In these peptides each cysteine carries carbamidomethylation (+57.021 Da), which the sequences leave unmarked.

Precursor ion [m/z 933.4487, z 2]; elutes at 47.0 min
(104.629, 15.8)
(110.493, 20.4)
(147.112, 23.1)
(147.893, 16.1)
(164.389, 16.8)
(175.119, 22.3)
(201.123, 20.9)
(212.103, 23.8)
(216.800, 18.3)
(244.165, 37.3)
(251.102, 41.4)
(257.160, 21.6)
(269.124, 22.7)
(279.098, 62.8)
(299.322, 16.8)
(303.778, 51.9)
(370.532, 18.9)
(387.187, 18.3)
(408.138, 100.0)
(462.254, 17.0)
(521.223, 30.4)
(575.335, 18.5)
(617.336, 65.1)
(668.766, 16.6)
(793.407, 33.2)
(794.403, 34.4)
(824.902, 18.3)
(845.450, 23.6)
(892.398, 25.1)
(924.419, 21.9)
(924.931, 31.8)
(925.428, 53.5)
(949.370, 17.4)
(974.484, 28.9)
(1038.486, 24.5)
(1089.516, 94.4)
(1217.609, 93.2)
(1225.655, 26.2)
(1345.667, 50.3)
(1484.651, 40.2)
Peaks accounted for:
m/z 175.119: y1 +R
m/z 617.336: y5
m/z 845.450: y7 +LD
m/z 974.484: y8 +E
m/z 1089.516: y9 +D
m/z 1217.609: y10 +K
m/z 1345.667: y11 +Q
m/z 794.403: y13++ +EL
m/z 279.098: b2 +DY
m/z 408.138: b3 +E
m/z 521.223: b4 +L
m/z 892.398: b7 +QKD
m/z 251.102: a2
m/z 924.931: parent-NH3++
m/z 201.123: internal SL
m/z 257.160: internal QK
m/z 925.428: parent-NH3++ iso1
Candidate peptides:
1) DYELQKDELDSLQNR	secure
Precursor error: +1.4 ppm | Intensity explained: 60% | Order not fixed by the main ion series: D1-Y2, L9-D10, S11-N14

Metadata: Sample from Actinia fragacea. The sample: material: nematocysts; extract: SDT buffer protein extract, trypsin digest. Digestion was done with trypsin. Analysis was carried out on Q Exactive HF.